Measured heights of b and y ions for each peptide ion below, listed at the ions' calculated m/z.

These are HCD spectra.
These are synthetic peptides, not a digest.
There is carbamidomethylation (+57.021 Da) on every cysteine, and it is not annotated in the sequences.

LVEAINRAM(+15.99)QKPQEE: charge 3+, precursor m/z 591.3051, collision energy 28
148.060 1 y1
213.160 35 b2
342.202 5 b3
413.239 2 b4
502.214 12 y4
566.774 1 y9++
623.796 8 y10++
630.309 1 y5
680.338 11 y11++
715.856 24 y12++
780.378 100 y13++
829.912 11 y14++

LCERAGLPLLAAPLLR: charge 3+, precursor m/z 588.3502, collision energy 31
175.119 7 y1
249.674 14 y4++
285.192 3 y5++
288.203 2 y2
344.166 2 b6++
400.708 6 b7++
401.287 4 y3
449.234 44 b8++
482.321 7 y9++
498.340 65 y4
505.776 28 b9++
562.318 7 b10++
569.377 42 y5
597.837 3 b11++
640.414 100 y6
687.324 11 b6
745.464 4 y14++
753.498 57 y7
800.408 62 b7
825.480 5 y15++
866.582 12 y8
897.461 5 b8
963.635 6 y9
1010.545 48 b9
1123.629 4 b10
1265.703 2 b12

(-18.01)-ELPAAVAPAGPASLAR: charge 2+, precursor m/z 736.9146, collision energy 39
175.119 11 y1
225.123 2 b2
246.156 2 y2
322.176 67 b3
359.240 2 y3
393.213 100 b4
420.240 5 y9++
446.272 3 y4
464.250 47 b5
563.319 4 b6
614.362 6 y6
671.383 11 y7
742.421 8 y8
839.473 86 y9
910.510 59 y10
1009.579 16 y11
1080.616 4 y12
1151.653 1 y13

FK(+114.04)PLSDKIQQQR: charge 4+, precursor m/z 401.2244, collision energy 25
175.119 29 y1
280.151 5 y4++
303.178 50 y2
310.840 5 b7+++
336.693 7 y5++
391.221 5 b9+++
401.708 23 b6++
404.895 6 y10+++
431.236 100 y3
458.254 14 y7++
465.756 30 b7++
485.607 15 y11+++
559.295 88 y4
606.838 18 y10++
672.379 31 y5
915.501 4 y7

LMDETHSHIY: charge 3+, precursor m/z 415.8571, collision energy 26
182.081 21 y1
245.132 7 b2
295.165 16 y2
328.661 3 y5++
379.185 8 y6++
432.224 3 y3
443.706 7 y7++
476.203 23 b8++
501.220 65 y8++
519.256 11 y4
566.740 100 y9++
656.315 9 y5
757.363 11 y6
886.405 7 y7
951.399 8 b8
1001.432 10 y8

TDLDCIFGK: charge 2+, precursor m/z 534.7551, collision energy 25
147.113 5 y1
204.134 32 y2
217.082 100 b2
330.166 12 b3
351.203 32 y3
426.718 26 y7++
445.193 8 b4
464.287 8 y4
484.231 2 y8++
605.224 3 b5
624.317 26 y5
718.308 3 b6
739.344 65 y6
852.428 88 y7
865.376 2 b7
967.455 18 y8

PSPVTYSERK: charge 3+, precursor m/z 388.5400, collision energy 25
152.111 3 y2++
185.092 24 b2
260.148 4 y4++
282.145 2 b3
303.214 4 y2
341.680 6 y5++
381.213 11 b4
392.203 6 y6++
432.257 7 y3
441.738 6 y7++
482.261 10 b5
490.264 100 y8++
519.289 36 y4
533.780 37 y9++
645.324 1 b6
682.352 19 y5
783.400 31 y6
882.468 6 y7